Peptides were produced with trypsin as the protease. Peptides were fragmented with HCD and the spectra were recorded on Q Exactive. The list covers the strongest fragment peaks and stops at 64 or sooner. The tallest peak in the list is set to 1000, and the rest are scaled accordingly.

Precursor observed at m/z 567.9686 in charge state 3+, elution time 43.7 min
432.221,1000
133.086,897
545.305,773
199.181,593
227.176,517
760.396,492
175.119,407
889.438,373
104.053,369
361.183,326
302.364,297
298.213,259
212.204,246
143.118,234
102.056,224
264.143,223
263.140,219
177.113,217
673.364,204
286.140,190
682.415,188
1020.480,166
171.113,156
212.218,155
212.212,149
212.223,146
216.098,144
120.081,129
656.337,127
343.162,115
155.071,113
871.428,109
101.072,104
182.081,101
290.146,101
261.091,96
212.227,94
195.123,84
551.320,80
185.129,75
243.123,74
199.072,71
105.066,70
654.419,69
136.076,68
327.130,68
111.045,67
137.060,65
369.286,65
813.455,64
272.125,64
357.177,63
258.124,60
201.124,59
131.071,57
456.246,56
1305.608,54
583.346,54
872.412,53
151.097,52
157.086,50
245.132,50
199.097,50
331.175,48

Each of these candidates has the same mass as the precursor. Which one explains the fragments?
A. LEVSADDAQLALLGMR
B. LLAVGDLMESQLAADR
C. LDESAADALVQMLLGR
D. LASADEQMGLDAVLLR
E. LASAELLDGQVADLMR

Option: B; peptide: LLAVGDLMESQLAADR. b and y ions matched: 1 for A, 14 for B, 1 for C, 2 for D and 3 for E.

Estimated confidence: 0.99
Peaks accounted for: 101.072 Imm-Q, 102.056 Imm-E, 104.053 Imm-M, 143.118 int. AV-CO, 171.113 int. AV, 175.119 y1, 185.129 int. LA, 199.181 a2, 216.098 int. SQ, 227.176 b2, 245.132 int. LM, 261.091 int. ME, 272.125 int. VGD, 286.140 int. GDL, 290.146 y2, 298.213 b3, 343.162 int. AVGD, 361.183 y3, 432.221 y4, 545.305 y5, 551.320 b6-H2O, 654.419 a7, 656.337 y6-NH3, 673.364 y6, 682.415 b7, 760.396 y7, 813.455 b8, 871.428 y8-H2O, 872.412 y8-NH3, 889.438 y8, 1020.480 y9, 1305.608 y12